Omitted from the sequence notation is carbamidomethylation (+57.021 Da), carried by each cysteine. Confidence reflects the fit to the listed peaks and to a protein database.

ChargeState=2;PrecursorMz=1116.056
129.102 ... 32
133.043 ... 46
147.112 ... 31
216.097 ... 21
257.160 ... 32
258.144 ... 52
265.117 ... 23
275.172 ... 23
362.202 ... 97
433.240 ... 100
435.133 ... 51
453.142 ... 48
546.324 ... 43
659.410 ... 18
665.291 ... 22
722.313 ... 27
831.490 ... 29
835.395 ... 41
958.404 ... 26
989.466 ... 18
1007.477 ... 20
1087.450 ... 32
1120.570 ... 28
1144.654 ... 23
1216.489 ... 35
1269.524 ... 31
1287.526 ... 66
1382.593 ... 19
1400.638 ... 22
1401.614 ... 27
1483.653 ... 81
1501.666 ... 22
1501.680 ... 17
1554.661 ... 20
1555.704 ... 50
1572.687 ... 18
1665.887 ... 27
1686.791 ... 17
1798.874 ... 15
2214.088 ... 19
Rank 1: EYCLGPTHEEAITALIASQK (near certain, 99%)
PTMs: only the fixed ones | Chemical formula: C97H155N25O33S | Theoretical neutral mass: 2230.0940 Da | Bond coverage: 14 of 19 | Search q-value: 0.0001 | Neutral mass: 2230.097 Da | Residues whose order the peaks leave open: E1-C3, G5-H8
Peak identities: y1 = 147.112; y2 = 275.172; y3 = 362.202; y4 = 433.240; y5 = 546.324; y6 = 659.410; y8 = 831.490; y11 = 1144.654; y16 = 1665.887; b3 = 453.142; b8 = 958.404; b9 = 1087.450; b10 = 1216.489; b11 = 1287.526; b13 = 1501.666; b14 = 1572.687; b16 = 1798.874; y1-H2O = 129.102; y2-H2O = 257.160; y2-NH3 = 258.144; b3-H2O = 435.133; b11-H2O = 1269.524; b12-H2O = 1382.593; b13-H2O = 1483.653; a2 = 265.117; internal-SQ = 216.097; internal-PTHEEA = 665.291; C(cam) immonium = 133.043

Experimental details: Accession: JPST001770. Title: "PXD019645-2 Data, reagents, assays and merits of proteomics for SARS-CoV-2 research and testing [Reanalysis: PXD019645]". The peptides result from digestion with trypsin. Acquisition instrument: Orbitrap Fusion Lumos.